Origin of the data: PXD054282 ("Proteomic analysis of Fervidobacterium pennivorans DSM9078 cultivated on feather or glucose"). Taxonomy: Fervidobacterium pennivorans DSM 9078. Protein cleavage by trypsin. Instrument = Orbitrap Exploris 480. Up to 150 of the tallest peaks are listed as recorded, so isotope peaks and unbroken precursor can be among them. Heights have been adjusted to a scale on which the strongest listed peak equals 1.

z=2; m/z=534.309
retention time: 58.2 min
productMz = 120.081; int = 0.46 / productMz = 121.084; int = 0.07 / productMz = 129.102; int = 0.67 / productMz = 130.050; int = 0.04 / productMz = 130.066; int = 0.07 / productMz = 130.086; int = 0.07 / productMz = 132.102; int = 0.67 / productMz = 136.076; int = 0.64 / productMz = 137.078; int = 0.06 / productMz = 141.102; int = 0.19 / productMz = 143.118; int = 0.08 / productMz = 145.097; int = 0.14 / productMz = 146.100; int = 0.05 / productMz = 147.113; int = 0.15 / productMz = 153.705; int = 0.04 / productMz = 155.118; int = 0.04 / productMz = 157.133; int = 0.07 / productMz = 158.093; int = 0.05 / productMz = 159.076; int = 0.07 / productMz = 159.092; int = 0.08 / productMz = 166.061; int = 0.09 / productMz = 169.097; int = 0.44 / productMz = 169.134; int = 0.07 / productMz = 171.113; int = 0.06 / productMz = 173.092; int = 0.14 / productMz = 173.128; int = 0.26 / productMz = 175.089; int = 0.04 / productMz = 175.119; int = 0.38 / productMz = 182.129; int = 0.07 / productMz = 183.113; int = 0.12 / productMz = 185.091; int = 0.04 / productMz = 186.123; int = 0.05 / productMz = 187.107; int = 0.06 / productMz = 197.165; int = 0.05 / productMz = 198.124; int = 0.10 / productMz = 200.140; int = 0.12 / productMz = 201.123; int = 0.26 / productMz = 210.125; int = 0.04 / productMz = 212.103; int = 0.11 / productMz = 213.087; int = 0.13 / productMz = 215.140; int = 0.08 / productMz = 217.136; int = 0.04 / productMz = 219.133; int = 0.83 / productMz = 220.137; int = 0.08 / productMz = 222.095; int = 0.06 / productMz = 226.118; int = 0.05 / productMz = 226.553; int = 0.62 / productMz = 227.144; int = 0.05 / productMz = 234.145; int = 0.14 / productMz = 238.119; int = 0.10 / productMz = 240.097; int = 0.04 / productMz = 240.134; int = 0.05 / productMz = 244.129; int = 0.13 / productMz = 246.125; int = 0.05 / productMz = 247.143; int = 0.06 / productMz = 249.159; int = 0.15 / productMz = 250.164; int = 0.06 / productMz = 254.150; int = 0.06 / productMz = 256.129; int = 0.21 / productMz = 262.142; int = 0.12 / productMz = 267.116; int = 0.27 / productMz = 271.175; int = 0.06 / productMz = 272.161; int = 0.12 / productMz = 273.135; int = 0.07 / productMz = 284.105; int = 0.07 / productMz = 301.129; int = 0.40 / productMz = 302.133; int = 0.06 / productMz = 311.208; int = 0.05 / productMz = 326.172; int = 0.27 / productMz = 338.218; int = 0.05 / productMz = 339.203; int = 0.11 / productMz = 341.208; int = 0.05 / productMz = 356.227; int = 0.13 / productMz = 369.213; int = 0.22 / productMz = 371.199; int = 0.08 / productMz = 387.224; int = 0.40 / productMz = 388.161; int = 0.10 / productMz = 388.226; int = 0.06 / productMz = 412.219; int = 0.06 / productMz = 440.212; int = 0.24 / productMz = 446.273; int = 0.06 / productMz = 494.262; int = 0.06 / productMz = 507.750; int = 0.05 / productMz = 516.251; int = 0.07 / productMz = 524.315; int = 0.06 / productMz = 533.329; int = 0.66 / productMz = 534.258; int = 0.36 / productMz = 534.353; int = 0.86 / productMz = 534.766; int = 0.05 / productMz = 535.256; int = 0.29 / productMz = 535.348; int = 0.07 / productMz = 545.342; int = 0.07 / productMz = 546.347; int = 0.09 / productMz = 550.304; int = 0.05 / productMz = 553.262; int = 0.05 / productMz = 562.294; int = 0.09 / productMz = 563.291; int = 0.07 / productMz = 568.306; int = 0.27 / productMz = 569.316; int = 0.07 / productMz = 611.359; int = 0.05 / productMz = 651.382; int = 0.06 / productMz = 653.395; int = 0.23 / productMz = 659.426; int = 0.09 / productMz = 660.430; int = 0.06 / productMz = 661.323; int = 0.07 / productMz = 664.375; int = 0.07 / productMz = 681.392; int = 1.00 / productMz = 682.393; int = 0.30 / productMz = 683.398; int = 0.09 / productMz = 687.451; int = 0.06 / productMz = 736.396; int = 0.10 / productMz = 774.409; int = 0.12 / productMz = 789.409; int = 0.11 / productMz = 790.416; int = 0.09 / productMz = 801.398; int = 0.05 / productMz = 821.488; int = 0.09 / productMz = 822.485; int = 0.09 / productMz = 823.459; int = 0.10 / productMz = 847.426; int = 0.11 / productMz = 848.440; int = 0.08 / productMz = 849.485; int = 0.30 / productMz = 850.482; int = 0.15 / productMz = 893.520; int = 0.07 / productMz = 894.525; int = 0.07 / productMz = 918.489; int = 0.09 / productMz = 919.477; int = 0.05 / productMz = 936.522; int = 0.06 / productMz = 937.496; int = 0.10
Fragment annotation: [(132.102, "y1"), (201.123, "y2-18"), (219.133, "y2"), (220.137, "y2 M+1"), (238.119, "int PAS-18"), (256.129, "int PAS"), (272.161, "y3-18"), (326.172, "int PDI"), (338.218, "b3-18"), (339.203, "b3-17"), (356.227, "b3"), (369.213, "y4-18"), (387.224, "y4"), (388.226, "y4 M+1"), (440.212, "int INPD"), (494.262, "int PDIPA"), (550.304, "b5-18"), (568.306, "b5"), (653.395, "a6"), (664.375, "b6-17"), (681.392, "b6"), (682.393, "b6 M+1"), (683.398, "b6 M+2"), (821.488, "a8"), (822.485, "a8 M+1"), (849.485, "b8"), (850.482, "b8 M+1"), (918.489, "b9-18"), (919.477, "b9-17"), (936.522, "b9")]
Peptide call: KINPDIPASL
Confidence: 0.99
Modifications: none | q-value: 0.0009 | Protein: Uncharacterized protein (Ferpe_1335, H9UD19) | Location: 48-57 | Measured neutral mass: 1066.603 Da | Cleavage: one end was not made by the enzyme